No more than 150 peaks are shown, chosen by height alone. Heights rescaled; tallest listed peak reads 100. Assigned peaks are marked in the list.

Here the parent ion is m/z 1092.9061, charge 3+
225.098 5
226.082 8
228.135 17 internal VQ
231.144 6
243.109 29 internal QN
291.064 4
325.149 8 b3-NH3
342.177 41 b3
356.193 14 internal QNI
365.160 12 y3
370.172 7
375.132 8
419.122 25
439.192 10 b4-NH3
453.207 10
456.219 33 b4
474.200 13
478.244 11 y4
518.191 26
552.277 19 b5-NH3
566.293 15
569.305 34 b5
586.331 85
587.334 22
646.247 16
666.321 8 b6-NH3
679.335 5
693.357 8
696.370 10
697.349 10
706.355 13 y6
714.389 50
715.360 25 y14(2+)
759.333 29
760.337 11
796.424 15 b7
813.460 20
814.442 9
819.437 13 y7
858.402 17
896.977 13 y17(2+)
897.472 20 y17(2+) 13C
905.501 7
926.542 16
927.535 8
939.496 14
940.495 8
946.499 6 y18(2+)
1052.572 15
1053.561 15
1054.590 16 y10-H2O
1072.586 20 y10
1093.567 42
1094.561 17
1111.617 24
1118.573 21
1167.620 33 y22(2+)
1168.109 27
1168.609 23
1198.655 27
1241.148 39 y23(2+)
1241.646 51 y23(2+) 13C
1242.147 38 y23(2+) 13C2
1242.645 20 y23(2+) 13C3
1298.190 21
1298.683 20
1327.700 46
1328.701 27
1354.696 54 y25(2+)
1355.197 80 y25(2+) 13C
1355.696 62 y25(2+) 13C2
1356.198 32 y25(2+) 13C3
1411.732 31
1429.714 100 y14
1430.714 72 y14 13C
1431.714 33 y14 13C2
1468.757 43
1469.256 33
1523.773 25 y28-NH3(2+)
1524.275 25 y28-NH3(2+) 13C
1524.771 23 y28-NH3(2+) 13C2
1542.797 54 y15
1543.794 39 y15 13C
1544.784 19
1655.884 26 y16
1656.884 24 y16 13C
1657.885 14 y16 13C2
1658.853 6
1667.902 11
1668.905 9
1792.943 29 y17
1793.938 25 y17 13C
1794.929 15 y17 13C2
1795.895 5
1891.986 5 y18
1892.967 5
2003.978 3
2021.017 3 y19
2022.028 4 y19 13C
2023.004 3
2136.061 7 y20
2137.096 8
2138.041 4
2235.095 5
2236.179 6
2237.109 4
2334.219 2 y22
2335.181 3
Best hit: NVQNINLFVVDEVHLIGGENGPVLEVICSR - leaning, 75%; or NQVNINLFVVDEVHLIGGENGPVLEVICSR - doubtful, 20%
The order of two neighbouring residues is in doubt.

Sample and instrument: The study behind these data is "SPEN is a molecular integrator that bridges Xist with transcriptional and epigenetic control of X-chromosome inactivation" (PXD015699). The sample is from Mus musculus. Experimental condition: material: nuclear extract; extract: GFP-trap immunoprecipitate. Proteins were digested with trypsin. Fragmentation by HCD; spectra measured on Q Exactive HF-X.